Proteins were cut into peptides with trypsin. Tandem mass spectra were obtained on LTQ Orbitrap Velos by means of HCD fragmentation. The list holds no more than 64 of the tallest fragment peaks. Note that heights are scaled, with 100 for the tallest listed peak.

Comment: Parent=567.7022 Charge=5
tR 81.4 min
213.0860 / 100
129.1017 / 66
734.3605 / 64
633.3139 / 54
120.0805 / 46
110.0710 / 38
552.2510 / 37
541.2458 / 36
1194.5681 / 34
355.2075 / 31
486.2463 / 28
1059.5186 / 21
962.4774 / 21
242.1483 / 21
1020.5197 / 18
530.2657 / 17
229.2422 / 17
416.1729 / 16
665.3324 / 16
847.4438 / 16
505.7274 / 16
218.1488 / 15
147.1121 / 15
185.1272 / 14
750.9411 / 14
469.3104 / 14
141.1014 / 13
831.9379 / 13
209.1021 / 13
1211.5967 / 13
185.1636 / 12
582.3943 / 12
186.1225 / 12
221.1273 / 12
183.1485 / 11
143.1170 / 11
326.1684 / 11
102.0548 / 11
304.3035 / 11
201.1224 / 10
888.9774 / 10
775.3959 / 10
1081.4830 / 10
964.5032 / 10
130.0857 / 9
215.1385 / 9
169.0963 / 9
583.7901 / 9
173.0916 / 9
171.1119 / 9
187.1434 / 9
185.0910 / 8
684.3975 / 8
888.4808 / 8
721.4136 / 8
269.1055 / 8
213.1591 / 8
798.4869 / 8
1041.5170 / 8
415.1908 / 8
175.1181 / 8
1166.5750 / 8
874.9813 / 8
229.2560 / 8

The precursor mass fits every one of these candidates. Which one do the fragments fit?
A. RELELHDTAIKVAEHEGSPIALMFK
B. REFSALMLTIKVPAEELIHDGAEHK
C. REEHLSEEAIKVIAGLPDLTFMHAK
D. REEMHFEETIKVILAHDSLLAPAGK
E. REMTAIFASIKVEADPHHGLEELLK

C fits best. Matches among the b and y ions: 1 for A, 2 for B, 19 for C, 2 for D and 4 for E.

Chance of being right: 0.99
Matched peaks: 102.0548 [imm(E)] | 110.0710 [imm(H)] | 120.0805 [imm(F)] | 129.1017 [y1-H2O] | 130.0857 [y1-NH3] | 143.1170 [internal GL-CO] | 147.1121 [y1] | 171.1119 [internal GL] | 185.0910 [internal PD-CO] | 185.1272 [internal AI] | 185.1636 [internal VI-CO] | 187.1434 [internal LT-CO] | 201.1224 [y2-NH3] | 209.1021 [internal HA] | 213.0860 [internal PD] | 213.1591 [internal VI] | 215.1385 [internal LT] | 218.1488 [y2] | 242.1483 [internal IAG] | 269.1055 [internal MH] | 326.1684 [internal LPD] | 355.2075 [y3] | 415.1908 [b3] | 416.1729 [internal FMH] | 486.2463 [y4] | 505.7274 [b8²⁺] | 530.2657 [y9²⁺] | 541.2458 [b9²⁺] | 552.2510 [b4] | 633.3139 [y5] | 665.3324 [b5] | 734.3605 [y6] | 831.9379 [b15²⁺] | 847.4438 [y7] | 888.4808 [b16²⁺] | 888.9774 [b16²⁺+i] | 962.4774 [y8] | 1041.5170 [y9-H2O] | 1059.5186 [y9] | 1081.4830 [b9] | 1166.5750 [a10] | 1194.5681 [b10]